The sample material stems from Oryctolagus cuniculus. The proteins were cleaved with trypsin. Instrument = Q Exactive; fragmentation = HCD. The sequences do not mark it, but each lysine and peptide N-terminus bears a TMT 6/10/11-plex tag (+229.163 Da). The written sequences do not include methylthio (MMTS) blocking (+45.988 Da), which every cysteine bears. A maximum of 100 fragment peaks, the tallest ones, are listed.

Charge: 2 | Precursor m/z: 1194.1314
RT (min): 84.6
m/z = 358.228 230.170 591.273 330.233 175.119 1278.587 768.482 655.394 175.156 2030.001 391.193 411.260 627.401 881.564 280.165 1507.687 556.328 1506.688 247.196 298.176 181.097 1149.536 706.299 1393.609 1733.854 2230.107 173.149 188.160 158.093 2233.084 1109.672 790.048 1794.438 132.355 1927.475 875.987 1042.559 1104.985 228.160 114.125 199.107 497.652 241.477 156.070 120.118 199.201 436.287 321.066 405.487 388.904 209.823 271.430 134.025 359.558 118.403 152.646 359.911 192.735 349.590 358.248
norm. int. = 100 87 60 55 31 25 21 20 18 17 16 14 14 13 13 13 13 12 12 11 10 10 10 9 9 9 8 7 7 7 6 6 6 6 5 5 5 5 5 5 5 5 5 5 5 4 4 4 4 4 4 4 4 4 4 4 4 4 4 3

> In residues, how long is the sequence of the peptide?
Number of residues: 20.

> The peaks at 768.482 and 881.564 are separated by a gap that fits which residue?
It works out to 113.082, which fits leucine or isoleucine (L/I) (residue mass 113.084).

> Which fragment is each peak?
* 175.12 = y1
* 391.19 = y3
* 591.27 = y5
* 706.30 = y6
* 1149.54 = y11
* 1278.59 = y12
* 1393.61 = y13
* 1506.69 = y14
* 358.23 = b1
* 556.33 = b3
* 655.39 = b4
* 768.48 = b5
* 881.56 = b6
* 1109.67 = b8
* 158.09 = y1-NH3
* 330.23 = a1
* 627.40 = a4
* 181.10 = int(PT-H2O)
* 199.11 = int(PT)
* 280.17 = int(PTV-H2O)
* 298.18 = int(PTV)
* 411.26 = int(PTVL)
* 230.17 = cleaved tag
* 1507.69 = y14+i

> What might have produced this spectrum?
1. QPTVLILDEATSALDAESER (99%)

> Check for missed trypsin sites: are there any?
There are none.

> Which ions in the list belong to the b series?
b1, b3, b4, b5, b6 and b8.